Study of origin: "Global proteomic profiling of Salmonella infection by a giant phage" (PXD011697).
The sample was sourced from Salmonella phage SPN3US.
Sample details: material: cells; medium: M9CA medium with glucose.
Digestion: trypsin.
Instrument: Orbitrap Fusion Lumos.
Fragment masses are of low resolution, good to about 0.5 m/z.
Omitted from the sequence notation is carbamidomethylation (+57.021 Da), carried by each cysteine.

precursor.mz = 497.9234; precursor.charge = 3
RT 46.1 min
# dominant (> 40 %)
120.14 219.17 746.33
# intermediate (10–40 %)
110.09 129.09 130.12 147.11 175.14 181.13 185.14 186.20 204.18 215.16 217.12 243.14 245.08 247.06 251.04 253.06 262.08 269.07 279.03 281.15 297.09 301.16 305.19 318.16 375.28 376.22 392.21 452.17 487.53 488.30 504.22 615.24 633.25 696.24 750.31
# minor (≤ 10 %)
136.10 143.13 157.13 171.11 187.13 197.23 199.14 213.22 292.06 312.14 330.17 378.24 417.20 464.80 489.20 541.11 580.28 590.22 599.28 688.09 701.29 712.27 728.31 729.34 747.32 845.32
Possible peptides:
#1 QNSRIFQNEDIK, 0.98
Modified residues: none | Molecular formula: C63H102N20O22 | Mass error: +0.4 ppm | Share of listed intensity explained: 28% | Cleavages seen: 5 of 11 | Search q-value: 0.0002 | Observed mass: 1490.748 Da | Order not shown by the fragments: Q1-S3, R4-I5, F6-N8, D10-I11
Assigned peaks:
147.11 → y1
375.28 → y3
504.22 → y4
330.17 → b3
599.28 → b5
129.09 → y1-H2O
312.14 → b3-H2O
215.16 → a2
243.14 → b2 or y2-NH3
728.31 → b6-H2O or y6-H2O
746.33 → y6 or b6
120.14 → imm. F